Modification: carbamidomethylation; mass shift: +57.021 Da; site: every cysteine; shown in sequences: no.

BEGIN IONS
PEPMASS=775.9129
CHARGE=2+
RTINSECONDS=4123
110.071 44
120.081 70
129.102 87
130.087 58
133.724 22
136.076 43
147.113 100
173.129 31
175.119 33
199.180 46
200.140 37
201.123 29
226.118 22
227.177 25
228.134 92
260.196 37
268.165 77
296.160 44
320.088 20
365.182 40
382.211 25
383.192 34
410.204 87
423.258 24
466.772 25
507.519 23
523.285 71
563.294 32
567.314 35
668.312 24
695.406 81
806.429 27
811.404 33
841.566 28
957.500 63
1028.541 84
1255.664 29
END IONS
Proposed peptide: [-17.0265]-QAINLAFDKGSYLK
ID confidence: secure
Mods: cyclisation to pyroglutamate on the N-terminus; Chemical formula: C72H111N17O21; Monoisotopic mass: 1549.8140 Da; Precursor error: -1.8 ppm; Explained intensity: 66%; Cleavages seen: 9 of 13; Order not fixed by the main ion series: Q1-I3, F7-D8, G10-S11
Peak assignments:
120.081	immonium F
129.102	y1-H2O
130.087	y1-NH3
136.076	immonium Y
147.113	y1
200.140	internal-IN-CO
228.134	internal-IN
260.196	y2
268.165	a3
296.160	b3
410.204	b4
423.258	y3
523.285	b5
567.314	y5
695.406	y6
957.500	y8
1028.541	y9
1255.664	y11

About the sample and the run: Proteins were digested with trypsin. Mass spectrometer: Q Exactive. Fragmentation method: HCD.